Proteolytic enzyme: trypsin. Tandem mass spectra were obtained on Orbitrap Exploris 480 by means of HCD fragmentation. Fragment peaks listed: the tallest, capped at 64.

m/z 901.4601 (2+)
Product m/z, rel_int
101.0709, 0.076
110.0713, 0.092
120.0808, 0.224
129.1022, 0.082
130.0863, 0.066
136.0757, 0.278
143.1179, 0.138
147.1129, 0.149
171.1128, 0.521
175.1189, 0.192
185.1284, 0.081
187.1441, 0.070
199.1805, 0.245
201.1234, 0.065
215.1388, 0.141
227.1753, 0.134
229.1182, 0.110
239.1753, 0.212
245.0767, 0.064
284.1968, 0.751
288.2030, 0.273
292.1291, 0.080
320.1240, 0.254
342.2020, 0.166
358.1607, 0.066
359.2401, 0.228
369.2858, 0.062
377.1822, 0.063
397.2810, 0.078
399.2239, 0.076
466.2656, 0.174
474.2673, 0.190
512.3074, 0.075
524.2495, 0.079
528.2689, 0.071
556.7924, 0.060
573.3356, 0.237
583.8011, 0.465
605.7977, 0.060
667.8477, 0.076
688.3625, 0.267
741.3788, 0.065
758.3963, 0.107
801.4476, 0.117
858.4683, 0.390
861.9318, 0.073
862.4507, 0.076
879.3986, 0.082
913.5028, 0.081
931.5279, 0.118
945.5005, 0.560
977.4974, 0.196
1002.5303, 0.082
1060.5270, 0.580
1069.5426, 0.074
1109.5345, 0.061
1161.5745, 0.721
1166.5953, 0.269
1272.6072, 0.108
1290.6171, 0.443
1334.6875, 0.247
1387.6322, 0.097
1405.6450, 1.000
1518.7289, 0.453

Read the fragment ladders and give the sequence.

A precursor at m/z 901.4601 with charge 2+ means a neutral mass of 1800.906 Da.

y-ion series, C-terminus onward, starting at 19.018 (water plus a proton):
y1 175.1189: +156.1011 = R
y2 288.2030: +113.0841 = L/I
y3 359.2401: +71.0371 = A
y4 474.2673: +115.0272 = D
y5 573.3356: +99.0683 = V
y6 688.3625: +115.0269 = D
y7 801.4476: +113.0851 = L/I
y8 858.4683: +57.0207 = G
y9 945.5005: +87.0322 = S
y10 1060.5270: +115.0265 = D
y11 1161.5745: +101.0475 = T
y12 1290.6171: +129.0426 = E
y13 1405.6450: +115.0279 = D
y14 1518.7289: +113.0839 = L/I
Step from the last y ion to MH+: 283.18 = unidentified residues

Stepping through the b ions from the N-terminus, beginning from a proton (1.007):
b2 171.1128: +170.1055 = tentatively A + V, or G + L/I, order unknown
b3 284.1968: +113.0840 = L/I
b4 397.2810: +113.0842 = L/I
b5 512.3074: +115.0264 = D

So far the sequence reads (170.1055 Da)LLDETDSGLDVDALR, with masses in place of the unread parts. Leu and Ile weigh the same, so both are written L.

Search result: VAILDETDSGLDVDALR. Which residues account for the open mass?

170.1055 Da is VA, whose residues add up to 170.106.
Total: 1800.911 Da calculated, 1800.906 Da from the precursor.

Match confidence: high, 99%
Assignments: 143.1179 -> a2+ | 171.1128 -> b2+ | 175.1189 -> y1+ | 185.1284 -> internal AI | 199.1805 -> internal IL-CO | 201.1234 -> internal LD-CO | 227.1753 -> internal IL | 229.1182 -> internal LD | 245.0767 -> internal DE | 284.1968 -> b3+ | 288.2030 -> y2+ | 342.2020 -> internal ILD | 358.1607 -> internal LDE | 359.2401 -> y3+ | 369.2858 -> a4+ | 397.2810 -> b4+ | 399.2239 -> internal VDAL | 474.2673 -> y4+ | 512.3074 -> b5+ | 573.3356 -> y5+ | 688.3625 -> y6+ | 801.4476 -> y7+ | 858.4683 -> y8+ | 945.5005 -> y9+ | 1060.5270 -> y10+ | 1161.5745 -> y11+ | 1272.6072 -> y12-H2O+ | 1290.6171 -> y12+ | 1387.6322 -> y13-H2O+ | 1405.6450 -> y13+ | 1518.7289 -> y14+